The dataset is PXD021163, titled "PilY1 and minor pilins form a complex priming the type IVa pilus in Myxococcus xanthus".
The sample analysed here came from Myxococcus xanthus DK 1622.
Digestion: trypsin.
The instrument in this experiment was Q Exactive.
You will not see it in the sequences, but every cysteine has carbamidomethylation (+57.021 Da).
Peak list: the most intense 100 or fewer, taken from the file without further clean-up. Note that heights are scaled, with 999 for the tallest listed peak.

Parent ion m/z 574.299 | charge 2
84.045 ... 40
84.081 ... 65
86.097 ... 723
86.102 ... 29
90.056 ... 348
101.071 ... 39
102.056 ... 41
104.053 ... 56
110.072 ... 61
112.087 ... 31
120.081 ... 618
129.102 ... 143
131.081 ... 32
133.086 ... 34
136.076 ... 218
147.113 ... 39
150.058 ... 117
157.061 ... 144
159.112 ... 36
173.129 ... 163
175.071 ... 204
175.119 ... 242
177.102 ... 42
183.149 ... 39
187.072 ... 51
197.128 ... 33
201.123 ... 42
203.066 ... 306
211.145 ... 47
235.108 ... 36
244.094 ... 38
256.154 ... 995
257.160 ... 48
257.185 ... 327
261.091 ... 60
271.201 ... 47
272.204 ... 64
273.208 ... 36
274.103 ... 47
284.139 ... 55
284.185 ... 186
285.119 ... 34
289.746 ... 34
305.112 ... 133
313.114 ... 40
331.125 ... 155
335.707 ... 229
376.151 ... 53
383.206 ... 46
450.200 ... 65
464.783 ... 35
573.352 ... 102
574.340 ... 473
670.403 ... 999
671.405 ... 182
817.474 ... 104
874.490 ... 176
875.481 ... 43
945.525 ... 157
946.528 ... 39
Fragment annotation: y1 +R 175.119 | y5 670.403 | y5²⁺ 335.707 | y6 +F 817.474 | y7 +G 874.490 | y8 +A 945.525 | b2 +SD 203.066 | b3 +A 274.103 | b4 +G 331.125 | b4-H2O 313.114 | a2 175.071 | internal-DA 187.072 | internal-DAG 244.094 | internal-PW 284.139 | internal-PWV 383.206 | imm. L/I 86.097 | imm. R-NH3 112.087 | imm. F 120.081 | y5 iso1 671.405 | y8 iso1 946.528
Proposed sequence: SDAGFPWVLR, 0.99
Chemical formula: C54H78N14O14 | Bond coverage: 5 of 9 | Precursor neutral mass: 1146.583 Da